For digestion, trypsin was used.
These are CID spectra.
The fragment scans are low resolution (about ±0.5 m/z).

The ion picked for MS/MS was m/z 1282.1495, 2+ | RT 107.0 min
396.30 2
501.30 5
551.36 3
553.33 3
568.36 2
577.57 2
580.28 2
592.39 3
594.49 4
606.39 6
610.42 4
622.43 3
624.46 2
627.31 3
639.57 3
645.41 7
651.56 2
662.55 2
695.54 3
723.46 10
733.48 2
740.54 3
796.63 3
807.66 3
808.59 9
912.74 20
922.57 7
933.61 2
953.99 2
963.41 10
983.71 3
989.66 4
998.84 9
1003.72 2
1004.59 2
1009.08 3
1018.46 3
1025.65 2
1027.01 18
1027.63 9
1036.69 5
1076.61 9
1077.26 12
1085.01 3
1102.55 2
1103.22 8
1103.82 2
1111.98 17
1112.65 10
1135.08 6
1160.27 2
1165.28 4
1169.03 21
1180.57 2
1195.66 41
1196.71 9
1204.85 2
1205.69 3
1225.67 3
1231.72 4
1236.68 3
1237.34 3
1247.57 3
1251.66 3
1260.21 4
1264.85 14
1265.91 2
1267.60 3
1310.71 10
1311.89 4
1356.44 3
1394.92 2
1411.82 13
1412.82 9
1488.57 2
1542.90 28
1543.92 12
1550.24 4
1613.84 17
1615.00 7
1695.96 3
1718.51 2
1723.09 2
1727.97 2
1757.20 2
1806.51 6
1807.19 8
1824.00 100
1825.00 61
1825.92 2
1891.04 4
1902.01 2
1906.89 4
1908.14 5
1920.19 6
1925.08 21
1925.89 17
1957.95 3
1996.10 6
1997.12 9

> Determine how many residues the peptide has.
Peptide length = 24 residues.

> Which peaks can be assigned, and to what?
501.30 = y4 | 645.41 = y6 | 808.59 = y7 | 922.57 = y8 | 1195.66 = y10 | 1310.71 = y11 | 1411.82 = y12 | 1542.90 = y13 | 1613.84 = y14 | 807.66 = y14^2+ | 1824.00 = y16 | 912.74 = y16^2+ | 1925.08 = y17 | 963.41 = y17^2+ | 1996.10 = y18 | 998.84 = y18^2+ | 1027.01 = y19^2+ | 1076.61 = y20^2+ | 1111.98 = y21^2+ | 1169.03 = y22^2+ | 568.36 = b6 | 639.57 = b7 | 740.54 = b8 | 1103.22 = y21-H2O^2+ | 551.36 = b6-NH3 | 622.43 = b7-NH3 | 723.46 = b8-NH3 | 933.61 = b10-NH3 | 1003.72 = b11-H2O | 1902.01 = b18-NH3 | 1891.04 = a18 | 1196.71 = y10 13C | 1311.89 = y11 13C | 1412.82 = y12 13C | 1543.92 = y13 13C | 1615.00 = y14 13C | 1825.00 = y16 13C | 1925.89 = y17 13C

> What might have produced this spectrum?
1) NLIAVGATPLAMTDC[Carbamidomethyl]LNYGSPEKK - near certain, 99%

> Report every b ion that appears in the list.
b6, b7 and b8.

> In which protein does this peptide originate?
Phosphoribosylformylglycinamidine synthase subunit PurL (purL, A6QFS7), residues 482 to 505.